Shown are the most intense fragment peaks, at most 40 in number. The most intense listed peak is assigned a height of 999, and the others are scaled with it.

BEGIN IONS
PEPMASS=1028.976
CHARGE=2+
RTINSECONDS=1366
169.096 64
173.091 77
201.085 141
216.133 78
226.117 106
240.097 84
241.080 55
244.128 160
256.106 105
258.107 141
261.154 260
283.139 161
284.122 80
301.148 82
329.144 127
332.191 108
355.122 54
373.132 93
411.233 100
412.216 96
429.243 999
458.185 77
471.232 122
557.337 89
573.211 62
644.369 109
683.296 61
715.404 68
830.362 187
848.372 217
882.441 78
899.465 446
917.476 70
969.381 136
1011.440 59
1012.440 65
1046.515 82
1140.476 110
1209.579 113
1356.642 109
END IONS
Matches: {"AEQEDKFYEW(+15.99)ASKPANK": "90%"}
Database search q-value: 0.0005
Precursor neutral mass: 2055.937 Da
Fragment annotation:
internal PA: 169.10
a2: 173.09
b2: 201.09
internal SK: 216.13
internal EQ-H2O: 240.10
y2-NH3: 244.13
internal EQ: 258.11
y2: 261.15
internal PAN: 283.14
a3: 301.15
b3: 329.14
y3: 332.19
internal QED-H2O: 355.12
internal QED: 373.13
y4-H2O: 411.23
y4-NH3: 412.22
y4: 429.24
b4: 458.19
y5: 557.34
b5: 573.21
y6: 644.37
b6-H2O: 683.30
y7: 715.40
b7-H2O: 830.36
b7: 848.37
y8-H2O: 899.47
y8: 917.48
b8: 1011.44
b8 iso1: 1012.44
y9: 1046.52
b9: 1140.48
y10: 1209.58
y11: 1356.64

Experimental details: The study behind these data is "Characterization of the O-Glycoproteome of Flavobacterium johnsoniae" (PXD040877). Source organism: Flavobacterium johnsoniae UW101. Recorded for this sample: strain: UW101; material: soluble fraction; extract: SDS-PAGE gel bands, trypsin digest. The proteins underwent trypsin digestion. Instrument: Orbitrap Fusion Lumos.